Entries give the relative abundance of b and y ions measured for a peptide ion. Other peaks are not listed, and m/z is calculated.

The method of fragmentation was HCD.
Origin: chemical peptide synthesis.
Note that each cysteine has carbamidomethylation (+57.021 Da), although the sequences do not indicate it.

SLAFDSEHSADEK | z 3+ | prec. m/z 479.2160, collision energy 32
147.113(589) [y1]|201.123(999) [b2]|272.160(120) [b3]|276.155(809) [y2]|343.659(120) [y6^2]|391.182(90) [y3]|408.180(30) [y7^2]|444.198(20) [b8^2]|451.696(260) [y8^2]|462.219(190) [y4]
509.210(390) [y9^2]|549.251(420) [y5]|582.744(549) [y10^2]|618.262(759) [y11^2]|674.804(30) [y12^2]|686.310(420) [y6]|815.353(130) [y7]|902.385(330) [y8]|1017.412(579) [y9]|1164.480(30) [y10]

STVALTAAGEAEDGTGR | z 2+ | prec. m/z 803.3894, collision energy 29
175.119(30) [y1]|189.087(60) [b2]|232.140(50) [y2]|288.155(210) [b3]|359.193(340) [b4]|390.210(340) [y4]|472.277(70) [b5]|505.237(110) [y5]|573.324(40) [b6]|634.279(100) [y6]
644.361(20) [b7]|705.316(250) [y7]|715.398(40) [b8]|834.359(150) [y8]|891.380(999) [y9]|962.417(819) [y10]|1033.454(619) [y11]|1134.502(919) [y12]|1247.586(280) [y13]|1318.623(150) [y14]

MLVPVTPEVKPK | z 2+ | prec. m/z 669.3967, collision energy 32
147.113(20) [y1]|244.166(100) [y2]|245.132(999) [b2]|344.200(130) [b3]|349.216(20) [y6^2]|372.261(60) [y3]|399.740(50) [y7^2]|441.253(20) [b4]|471.329(50) [y4]|497.800(539) [y9^2]
547.334(110) [y10^2]|697.424(360) [y6]|798.472(280) [y7]|897.540(80) [y8]|994.593(869) [y9]|1093.662(60) [y10]

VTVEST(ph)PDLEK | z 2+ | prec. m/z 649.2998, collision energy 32
147.113(160) [y1]|201.123(939) [b2]|276.155(80) [y2]|389.239(150) [y3]|429.234(130) [b4]|549.242(30) [y9^2]|601.319(999) [y5]|782.333(40) [y6]|869.365(450) [y7]|998.408(250) [y8]
1097.476(370) [y9]|1198.524(170) [y10]

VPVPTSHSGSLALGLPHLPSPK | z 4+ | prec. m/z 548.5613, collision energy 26
197.128(310) [b2]|244.166(20) [y2]|296.197(70) [b3]|359.698(20) [b7^2]|388.227(200) [y7^2]|403.214(20) [b8^2]|428.250(50) [y4]|473.279(20) [y9^2]|529.821(30) [y10^2]|531.783(10) [b11^2]
541.334(30) [y5]|550.970(10) [b17^3]|565.340(30) [y11^2]|566.649(20) [y17^3]|567.301(40) [b12^2]|600.332(20) [y18^3]|623.843(10) [b13^2]|632.683(999) [y19^3]|652.354(60) [b14^2]|665.706(190) [y20^3]
678.393(20) [y6]|693.909(20) [y14^2]|698.057(110) [y21^3]|737.425(40) [y15^2]|775.446(190) [y7]|805.954(10) [y16^2]|849.470(10) [y17^2]|945.552(40) [y9]|948.521(70) [y19^2]

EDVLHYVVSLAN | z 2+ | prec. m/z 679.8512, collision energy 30
133.061(380) [y1]|204.098(267) [y2]|478.248(113) [b8^2]|521.764(211) [b9^2]|594.288(380) [b5]|757.352(676) [b6]|856.420(999) [b7]|955.488(816) [b8]|1042.520(943) [b9]|1155.604(127) [b10]